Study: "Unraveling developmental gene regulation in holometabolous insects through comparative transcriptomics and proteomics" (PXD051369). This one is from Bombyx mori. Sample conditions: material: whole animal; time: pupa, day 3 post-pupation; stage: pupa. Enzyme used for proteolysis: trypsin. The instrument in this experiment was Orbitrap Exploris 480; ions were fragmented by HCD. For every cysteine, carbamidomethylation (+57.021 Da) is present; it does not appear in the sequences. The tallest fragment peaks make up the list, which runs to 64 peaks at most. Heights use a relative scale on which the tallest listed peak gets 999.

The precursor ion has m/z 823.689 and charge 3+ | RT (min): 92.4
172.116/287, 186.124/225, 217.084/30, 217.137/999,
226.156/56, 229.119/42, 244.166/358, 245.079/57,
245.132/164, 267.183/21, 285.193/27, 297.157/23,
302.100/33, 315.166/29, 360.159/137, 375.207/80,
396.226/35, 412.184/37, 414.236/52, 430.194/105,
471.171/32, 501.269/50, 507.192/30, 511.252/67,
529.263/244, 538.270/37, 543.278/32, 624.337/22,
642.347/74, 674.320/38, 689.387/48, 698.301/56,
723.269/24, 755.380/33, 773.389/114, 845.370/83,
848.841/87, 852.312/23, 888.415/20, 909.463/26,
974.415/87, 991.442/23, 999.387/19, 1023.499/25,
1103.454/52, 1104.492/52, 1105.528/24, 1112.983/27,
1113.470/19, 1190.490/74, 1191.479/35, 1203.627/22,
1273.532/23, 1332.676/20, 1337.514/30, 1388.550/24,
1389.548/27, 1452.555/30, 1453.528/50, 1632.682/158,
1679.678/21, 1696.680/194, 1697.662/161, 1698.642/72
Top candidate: MLDEGKVPFDM[Oxidation]SEEFCYMPK [high, 99%]
Mods: oxidation on M11; Chemical formula: C108H161N23O35S4; Intensity explained: 70%; Order taken from the database: M1-L2, E4-K6, P8-F9, P19-K20
Fragment matches: 244.166 = y2 | 375.207 = y3 | 538.270 = y4 | 698.301 = y5 | 845.370 = y6 | 974.415 = y7 | 1103.454 = y8 | 1190.490 = y9 | 1337.514 = y10 | 1452.555 = y11 | 1696.680 = y13 | 848.841 = y13^2 | 245.132 = b2 | 360.159 = b3 | 674.320 = b6 | 773.389 = b7 | 226.156 = y2-18 | 1273.532 = y10-64 | 1388.550 = y11-64 | 1632.682 = y13-64 | 755.380 = b7-18 | 217.137 = a2 | 186.124 = internal-GK | 217.084 = internal-SE | 229.119 = internal-LD | 245.079 = internal-DE | 285.193 = internal-GKV | 297.157 = internal-EGK-18 | 302.100 = internal-DEG | 315.166 = internal-EGK | 414.236 = internal-EGKV | 430.194 = internal-DEGK | 471.171 = internal-FCY | 507.192 = internal-PFDM[Oxidation] | 723.269 = internal-PFDM[Oxidation]SE | 1389.548 = y11-64 isotope
Probable second peptide in the scan: LNHSPFNVNIEVDSNVASDAVVK (3+), giving 689.387 = y7 | 909.463 = b8 | 1023.499 = b9 | 1203.627 = y12 | 1332.676 = y13